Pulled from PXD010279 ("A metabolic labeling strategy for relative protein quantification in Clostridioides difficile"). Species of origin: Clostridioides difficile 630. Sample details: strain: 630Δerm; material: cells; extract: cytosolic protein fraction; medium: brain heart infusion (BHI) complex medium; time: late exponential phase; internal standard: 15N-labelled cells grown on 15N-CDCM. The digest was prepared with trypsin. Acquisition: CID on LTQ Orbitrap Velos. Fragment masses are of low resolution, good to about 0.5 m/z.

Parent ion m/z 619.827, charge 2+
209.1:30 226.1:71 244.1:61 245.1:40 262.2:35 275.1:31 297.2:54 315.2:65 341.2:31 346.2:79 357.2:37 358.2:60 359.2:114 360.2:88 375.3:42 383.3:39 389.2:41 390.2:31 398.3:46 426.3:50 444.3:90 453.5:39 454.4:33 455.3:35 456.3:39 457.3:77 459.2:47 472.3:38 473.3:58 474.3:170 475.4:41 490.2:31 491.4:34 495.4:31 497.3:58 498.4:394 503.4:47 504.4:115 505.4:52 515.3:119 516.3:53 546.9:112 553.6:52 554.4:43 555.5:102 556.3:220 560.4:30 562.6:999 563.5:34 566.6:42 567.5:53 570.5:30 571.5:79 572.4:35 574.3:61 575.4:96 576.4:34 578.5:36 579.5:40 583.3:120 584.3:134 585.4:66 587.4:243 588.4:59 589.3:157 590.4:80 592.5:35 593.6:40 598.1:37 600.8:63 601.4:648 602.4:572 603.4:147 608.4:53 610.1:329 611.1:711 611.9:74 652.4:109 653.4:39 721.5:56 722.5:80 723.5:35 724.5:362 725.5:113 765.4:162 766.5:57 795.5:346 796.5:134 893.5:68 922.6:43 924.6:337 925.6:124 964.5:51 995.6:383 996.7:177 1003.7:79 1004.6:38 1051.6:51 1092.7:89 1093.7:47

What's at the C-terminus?
K = lysine.

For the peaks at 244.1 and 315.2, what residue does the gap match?
The difference is 71.1, which corresponds to alanine (A), residue mass 71.0.

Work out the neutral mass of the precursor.
1237.639 Da, from (m/z − 1.00728) × 2.

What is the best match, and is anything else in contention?
DKAEAHIQAGAK - 99%

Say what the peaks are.
562.6 is y11 2+; 611.1 is p-H2O 2+; 498.4 is y10 2+; 995.6 is y10; 724.5 is y7; 795.5 is y8; 924.6 is y9; 587.4 is y6; 996.7 is y10 isotope; 474.3 is y5; 765.4 is b7; 796.5 is y8 isotope; 925.6 is y9 isotope; 515.3 is b5; 725.5 is y7 isotope; 546.9 is b11 2+; 652.4 is b6; 444.3 is b4; 1092.7 is b11; 1003.7 is b10-H2O; 346.2 is y4; 457.3 is y5-NH3; 226.1 is b2-H2O; 893.5 is b8; 315.2 is b3; 244.1 is b2; 588.4 is y6 isotope; 497.3 is b5-H2O; 766.5 is b7 isotope; 297.2 is b3-H2O; 516.3 is b5 isotope; 964.5 is b9; 426.3 is b4-H2O; 1093.7 is b11 isotope; 475.4 is y5 isotope; 456.3 is y5-H2O; 653.4 is b6 isotope; 275.1 is y3

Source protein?
Glyceraldehyde-3-phosphate dehydrogenase (gapA, Q181T9), residues 104 to 115.

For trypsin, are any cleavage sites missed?
1, C-terminal to K2.